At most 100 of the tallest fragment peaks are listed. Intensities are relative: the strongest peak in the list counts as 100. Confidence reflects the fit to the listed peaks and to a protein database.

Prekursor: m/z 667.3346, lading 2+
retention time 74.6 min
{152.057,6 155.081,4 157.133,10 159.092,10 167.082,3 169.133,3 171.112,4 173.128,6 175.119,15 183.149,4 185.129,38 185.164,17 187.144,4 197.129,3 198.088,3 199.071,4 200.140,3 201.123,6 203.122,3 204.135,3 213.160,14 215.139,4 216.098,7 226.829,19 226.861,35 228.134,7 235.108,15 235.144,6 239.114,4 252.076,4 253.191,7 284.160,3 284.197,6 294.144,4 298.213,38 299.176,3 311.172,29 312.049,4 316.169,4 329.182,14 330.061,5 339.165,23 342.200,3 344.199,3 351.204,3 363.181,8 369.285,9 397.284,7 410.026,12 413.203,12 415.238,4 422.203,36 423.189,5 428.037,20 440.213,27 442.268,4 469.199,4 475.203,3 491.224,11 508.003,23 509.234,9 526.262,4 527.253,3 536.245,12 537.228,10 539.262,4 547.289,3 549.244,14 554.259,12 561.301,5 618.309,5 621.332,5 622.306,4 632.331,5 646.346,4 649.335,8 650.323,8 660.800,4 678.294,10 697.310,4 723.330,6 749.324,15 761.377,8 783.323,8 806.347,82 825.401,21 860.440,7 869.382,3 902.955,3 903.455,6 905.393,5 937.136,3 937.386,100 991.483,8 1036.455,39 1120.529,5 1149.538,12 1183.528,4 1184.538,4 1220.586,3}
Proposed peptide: LALVMGAEGEGMR, very strong
Modified residues: none | Calculated mass: 1332.6530 Da | Precursor mass error: +1.2 ppm | Cleavages seen: 10 of 12 | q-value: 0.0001 | Source protein: 23S rRNA (guanosine-2'-O-)-methyltransferase RlmB (rlmB, P63179) | Location: 191-203 | Order not fixed by the main ion series: G9-E10, G11-M12
Explained peaks: y(9) at 937.386; y(8) at 806.347; y(10) at 1036.455; b(2) at 185.129; b(3) at 298.213; y(1) at 175.119; y(7) at 749.324; y(5) at 549.244; y(11) at 1149.538; a(2) at 157.133; y(6) at 678.294; a(4) at 369.285; y(3) at 363.181; b(4) at 397.284; int ALV at 284.197; int ALVM at 415.238; y(9)++ at 469.199; y(4)-NH3 at 475.203; y(12) at 1220.586; int LVM at 344.199
Probably mixed in: VLEMVEAGSELR [z=2] - b(2) at 213.160; b(3) at 342.200; y(5) at 561.301; y(7) at 761.377; y(9) at 991.483; y(10) at 1120.529

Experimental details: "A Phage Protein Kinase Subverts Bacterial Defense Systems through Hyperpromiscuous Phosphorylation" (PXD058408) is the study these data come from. Taxonomy: Escherichia coli. The sample: material: cells. enzyme=trypsin. Fragmentation by HCD.